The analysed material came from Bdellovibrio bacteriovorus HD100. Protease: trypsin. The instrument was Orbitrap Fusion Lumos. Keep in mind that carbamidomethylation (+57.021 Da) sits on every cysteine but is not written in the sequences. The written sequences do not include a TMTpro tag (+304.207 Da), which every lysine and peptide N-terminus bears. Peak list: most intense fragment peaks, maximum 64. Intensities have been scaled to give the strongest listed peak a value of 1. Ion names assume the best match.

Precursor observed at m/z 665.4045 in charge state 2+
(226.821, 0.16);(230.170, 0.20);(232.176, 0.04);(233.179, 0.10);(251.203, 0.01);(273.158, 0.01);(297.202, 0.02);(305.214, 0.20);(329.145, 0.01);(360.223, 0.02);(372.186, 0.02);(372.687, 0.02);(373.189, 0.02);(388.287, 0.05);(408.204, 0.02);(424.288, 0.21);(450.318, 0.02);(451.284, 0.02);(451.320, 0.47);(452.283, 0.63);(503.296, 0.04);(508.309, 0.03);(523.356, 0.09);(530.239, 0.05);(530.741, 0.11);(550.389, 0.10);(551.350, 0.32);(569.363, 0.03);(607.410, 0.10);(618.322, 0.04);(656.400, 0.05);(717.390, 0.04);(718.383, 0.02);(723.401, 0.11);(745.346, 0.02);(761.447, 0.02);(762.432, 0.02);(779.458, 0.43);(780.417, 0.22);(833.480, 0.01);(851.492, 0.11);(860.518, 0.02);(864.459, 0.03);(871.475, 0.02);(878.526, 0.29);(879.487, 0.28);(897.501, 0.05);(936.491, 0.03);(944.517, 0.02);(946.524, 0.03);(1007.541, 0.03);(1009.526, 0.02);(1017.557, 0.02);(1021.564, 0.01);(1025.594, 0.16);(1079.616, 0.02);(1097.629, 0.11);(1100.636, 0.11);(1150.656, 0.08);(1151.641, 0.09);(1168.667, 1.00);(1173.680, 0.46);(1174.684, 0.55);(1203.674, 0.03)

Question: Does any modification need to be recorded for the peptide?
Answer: No.

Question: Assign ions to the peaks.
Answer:
b1: 452.283
y1: 451.320
y5: 779.458
b2: 551.350
y6: 878.526
b6: 879.487
b5: 780.417
a1: 424.288
cleaved tag: 305.214
b4: 723.401
a6: 851.492
y2: 550.389
y3: 607.410
a2: 523.356
prec-H2O 2+: 656.400
y6-H2O: 860.518
y5-NH3: 762.432
y5-H2O: 761.447
int VDGG: 329.145

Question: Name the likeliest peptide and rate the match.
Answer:
1. FVDGGVK	99%

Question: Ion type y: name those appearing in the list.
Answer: y1, y2, y3, y5 and y6.

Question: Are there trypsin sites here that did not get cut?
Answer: No.

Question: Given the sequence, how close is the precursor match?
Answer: The calculated m/z equals 665.4047; accordingly, the error equals -0.4 ppm.